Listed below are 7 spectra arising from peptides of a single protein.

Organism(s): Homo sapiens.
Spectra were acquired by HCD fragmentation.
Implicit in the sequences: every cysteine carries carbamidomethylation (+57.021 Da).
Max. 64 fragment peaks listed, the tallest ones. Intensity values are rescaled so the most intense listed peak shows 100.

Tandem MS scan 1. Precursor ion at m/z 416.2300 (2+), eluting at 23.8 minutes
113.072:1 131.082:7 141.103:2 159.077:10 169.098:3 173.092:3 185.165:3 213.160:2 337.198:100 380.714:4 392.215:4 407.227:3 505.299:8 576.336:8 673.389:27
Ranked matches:
  ASPALGSTK, high, 90%
Fragment ions:
131.082	a2
141.103	internal PA-CO
159.077	b2
169.098	internal PA
337.198	y7^2+
380.714	y8^2+
392.215	y4
407.227	p-H2O^2+
505.299	y5
576.336	y6
673.389	y7

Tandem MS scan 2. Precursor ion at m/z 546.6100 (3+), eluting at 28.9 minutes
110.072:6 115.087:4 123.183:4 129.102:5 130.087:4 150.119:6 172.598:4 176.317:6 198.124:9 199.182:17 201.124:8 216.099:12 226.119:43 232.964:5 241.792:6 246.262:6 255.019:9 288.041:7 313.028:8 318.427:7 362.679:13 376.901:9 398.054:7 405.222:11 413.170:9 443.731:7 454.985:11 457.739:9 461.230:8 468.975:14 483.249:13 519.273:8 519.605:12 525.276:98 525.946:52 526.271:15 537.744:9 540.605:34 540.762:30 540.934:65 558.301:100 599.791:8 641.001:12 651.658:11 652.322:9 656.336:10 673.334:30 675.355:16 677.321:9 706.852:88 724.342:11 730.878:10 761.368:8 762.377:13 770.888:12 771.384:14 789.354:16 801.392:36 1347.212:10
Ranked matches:
  PQTIM(ox)HIQDPASQR, very high, 99%
Fragment ions:
110.072	imm(H)
198.124	a2
216.099	internal SQ
226.119	b2
362.679	b6^2+
457.739	y8^2+
483.249	b8^2+
525.276	p-CH4SO^3+
526.271	y9^2+
540.605	p-H2O^3+
540.762	b9^2+
540.934	p-NH3^3+
558.301	y5
599.791	y10^2+
656.336	y11^2+
673.334	y6
706.852	y12^2+
724.342	b6
762.377	y13-NH3^2+
770.888	y13^2+
771.384	y13^2+ iso1
801.392	y7

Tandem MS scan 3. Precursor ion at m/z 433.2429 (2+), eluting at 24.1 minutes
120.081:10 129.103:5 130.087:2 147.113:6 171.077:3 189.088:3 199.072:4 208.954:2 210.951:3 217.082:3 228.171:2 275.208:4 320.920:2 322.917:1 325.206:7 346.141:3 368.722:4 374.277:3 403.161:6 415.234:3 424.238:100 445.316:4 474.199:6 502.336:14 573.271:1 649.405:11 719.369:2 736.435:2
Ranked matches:
  ESFGAVKK, very high, 99%
Fragment ions:
120.081	imm(F)
129.103	y1-H2O
130.087	y1-NH3
147.113	y1
189.088	a2
199.072	b2-H2O
217.082	b2
228.171	internal VK
275.208	y2
325.206	y6^2+
346.141	b3-H2O
368.722	y7^2+
374.277	y3
403.161	b4-H2O
424.238	p-H2O^2+
445.316	y4
474.199	b5-H2O
502.336	y5
573.271	b6-H2O
649.405	y6
719.369	b7
736.435	y7

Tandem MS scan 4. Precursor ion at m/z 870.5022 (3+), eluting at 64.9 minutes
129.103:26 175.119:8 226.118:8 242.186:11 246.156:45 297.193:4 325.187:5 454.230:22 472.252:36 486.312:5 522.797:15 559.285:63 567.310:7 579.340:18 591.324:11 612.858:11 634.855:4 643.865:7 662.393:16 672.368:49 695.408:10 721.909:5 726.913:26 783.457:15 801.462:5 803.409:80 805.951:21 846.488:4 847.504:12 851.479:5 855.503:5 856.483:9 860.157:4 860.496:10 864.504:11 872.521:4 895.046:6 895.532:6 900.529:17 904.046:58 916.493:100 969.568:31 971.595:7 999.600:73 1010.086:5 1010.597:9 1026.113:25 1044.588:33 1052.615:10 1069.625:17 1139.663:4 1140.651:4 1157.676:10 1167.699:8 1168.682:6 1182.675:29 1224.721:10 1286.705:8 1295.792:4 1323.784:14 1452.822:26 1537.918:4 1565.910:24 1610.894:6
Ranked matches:
  SLSFRPIVVPAGVELKIMLSPEAR, very high, 99%
Fragment ions:
175.119	y1
226.118	internal PAG
242.186	internal LK
246.156	y2
325.187	internal VPAG
454.230	internal PAGVE
472.252	y4
486.312	internal LKIM
522.797	y9^2+
559.285	y5
579.340	y10^2+
591.324	b5
612.858	b12^2+
634.855	y11-H2O^2+
643.865	y11^2+
662.393	b13^2+
672.368	y6
721.909	y13^2+
726.913	b14^2+
783.457	b15^2+
801.462	b7
803.409	y7
805.951	y15^2+
846.488	y16-H2O^2+
847.504	b16^2+
864.504	p-H2O^3+
895.046	b17-H2O^2+
895.532	b17-NH3^2+
900.529	b8
904.046	b17^2+
916.493	y8
969.568	b18^2+
999.600	b9
1010.086	y19^2+
1010.597	y19^2+ iso1
1026.113	b19^2+
1044.588	y9
1069.625	b20^2+
1139.663	y10-H2O
1140.651	y10-NH3
1157.676	y10
1167.699	b11
1182.675	b22^2+
1224.721	b12
1286.705	y11
1295.792	a13
1323.784	b13
1452.822	b14
1537.918	a15
1565.910	b15
1610.894	y15

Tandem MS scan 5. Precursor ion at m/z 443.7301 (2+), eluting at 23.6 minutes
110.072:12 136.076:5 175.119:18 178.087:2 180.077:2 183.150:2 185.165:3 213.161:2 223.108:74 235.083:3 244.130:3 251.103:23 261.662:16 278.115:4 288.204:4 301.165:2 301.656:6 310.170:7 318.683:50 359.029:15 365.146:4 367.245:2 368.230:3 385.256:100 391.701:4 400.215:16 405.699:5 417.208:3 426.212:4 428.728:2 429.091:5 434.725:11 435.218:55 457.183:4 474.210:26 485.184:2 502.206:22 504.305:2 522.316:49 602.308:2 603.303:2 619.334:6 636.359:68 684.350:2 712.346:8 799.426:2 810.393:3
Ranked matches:
  SYNHPIR, very high, 99%
Fragment ions:
110.072	imm(H)
136.076	imm(Y)
175.119	y1
223.108	a2
251.103	b2
261.662	y4^2+
278.115	internal YN
288.204	y2
310.170	y5-NH3^2+
318.683	y5^2+
365.146	b3
367.245	y3-H2O
368.230	y3-NH3
385.256	y3
391.701	y6-NH3^2+
400.215	y6^2+
434.725	p-H2O^2+
435.218	p-NH3^2+
474.210	a4
485.184	b4-NH3
502.206	b4
504.305	y4-H2O
522.316	y4
619.334	y5-NH3
636.359	y5
684.350	a6
712.346	b6
799.426	y6

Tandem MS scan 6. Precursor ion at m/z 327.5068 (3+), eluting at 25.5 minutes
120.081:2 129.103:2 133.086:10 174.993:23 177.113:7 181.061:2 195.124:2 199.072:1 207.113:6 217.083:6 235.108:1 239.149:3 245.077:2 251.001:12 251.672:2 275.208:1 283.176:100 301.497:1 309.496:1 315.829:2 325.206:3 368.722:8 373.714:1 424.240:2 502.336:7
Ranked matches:
  DESFGAVKK, very high, 99%
Fragment ions:
120.081	imm(F)
129.103	y1-H2O
217.083	a2
245.077	b2
251.672	y5^2+
275.208	y2
325.206	y6^2+
368.722	y7^2+
424.240	y8-H2O^2+
502.336	y5

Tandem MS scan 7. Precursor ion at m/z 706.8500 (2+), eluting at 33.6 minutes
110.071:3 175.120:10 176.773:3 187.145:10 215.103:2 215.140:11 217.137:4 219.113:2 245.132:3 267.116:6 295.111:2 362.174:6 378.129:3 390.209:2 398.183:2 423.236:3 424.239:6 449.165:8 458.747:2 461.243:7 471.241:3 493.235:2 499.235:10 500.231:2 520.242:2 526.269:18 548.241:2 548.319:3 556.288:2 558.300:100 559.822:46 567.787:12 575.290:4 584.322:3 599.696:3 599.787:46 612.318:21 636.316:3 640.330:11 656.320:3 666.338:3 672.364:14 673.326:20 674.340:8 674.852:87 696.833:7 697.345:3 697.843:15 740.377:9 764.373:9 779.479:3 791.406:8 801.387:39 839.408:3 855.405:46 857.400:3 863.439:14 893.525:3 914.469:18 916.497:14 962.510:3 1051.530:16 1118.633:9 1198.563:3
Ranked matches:
  TIM(ox)HIQDPASQR, very high, 99%
Fragment ions:
110.071	imm(H)
175.120	y1
187.145	a2
215.140	b2
362.174	b3
390.209	y3
398.183	internal IM(ox)H
461.243	y4
471.241	a4
499.235	b4
526.269	y9^2+
548.319	b5-CH4SO
558.300	y5
567.787	y10-CH4SO^2+
584.322	a5
599.787	y10^2+
612.318	b5
656.320	y11^2+
673.326	y6
674.852	p-CH4SO^2+
697.843	p-H2O^2+
740.377	b6
791.406	b7-CH4SO
801.387	y7
855.405	b7
914.469	y8
1051.530	y9
1198.563	y10

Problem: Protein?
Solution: NAD kinase (NADK, O95544).

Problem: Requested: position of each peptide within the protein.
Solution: SYNHPIR (33-39), ASPALGSTK (49-57), PQTIMHIQDPASQR (84-97), TIMHIQDPASQR (86-97), DESFGAVKK (151-159), ESFGAVKK (152-159), SLSFRPIVVPAGVELKIMLSPEAR (352-375).

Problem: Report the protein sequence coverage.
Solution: The sequence coverage is 63 of 446 residues, equal to 14%.